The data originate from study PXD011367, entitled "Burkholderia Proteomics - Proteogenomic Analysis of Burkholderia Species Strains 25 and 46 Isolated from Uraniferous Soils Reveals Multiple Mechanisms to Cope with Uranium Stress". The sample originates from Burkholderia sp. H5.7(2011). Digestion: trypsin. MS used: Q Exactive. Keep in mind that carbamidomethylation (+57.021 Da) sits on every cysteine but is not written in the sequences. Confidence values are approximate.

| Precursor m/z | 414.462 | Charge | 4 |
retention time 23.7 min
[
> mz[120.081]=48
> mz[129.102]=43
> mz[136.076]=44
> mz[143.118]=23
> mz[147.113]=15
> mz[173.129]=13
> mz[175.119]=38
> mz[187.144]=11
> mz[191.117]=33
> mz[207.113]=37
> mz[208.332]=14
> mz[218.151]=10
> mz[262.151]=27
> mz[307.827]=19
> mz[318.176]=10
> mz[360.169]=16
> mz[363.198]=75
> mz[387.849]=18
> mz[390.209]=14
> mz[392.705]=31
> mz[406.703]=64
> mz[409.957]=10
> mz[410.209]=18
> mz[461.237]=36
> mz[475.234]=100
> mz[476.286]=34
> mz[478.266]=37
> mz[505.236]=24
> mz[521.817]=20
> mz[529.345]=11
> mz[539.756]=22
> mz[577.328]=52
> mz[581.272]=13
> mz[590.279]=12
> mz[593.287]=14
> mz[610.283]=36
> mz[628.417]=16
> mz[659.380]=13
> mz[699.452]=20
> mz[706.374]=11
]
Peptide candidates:
#1 REGRPSEHETLTSR (prob. 99%)
PTMs: none
Calculated mass: 1653.8183 Da
Share of listed intensity explained: 45%
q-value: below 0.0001
Neutral mass: 1653.819 Da
Peaks accounted for: 475.23 -> b8++, 363.20 -> y3, 406.70 -> b7++, 577.33 -> y5, 175.12 -> y1, 476.29 -> y4, 262.15 -> y2, 539.76 -> b9++, 410.21 -> precursor-NH3++++, 360.17 -> b9+++, 581.27 -> b10-H2O++, 590.28 -> b10++, 706.37 -> y6, 409.96 -> precursor-H2O++++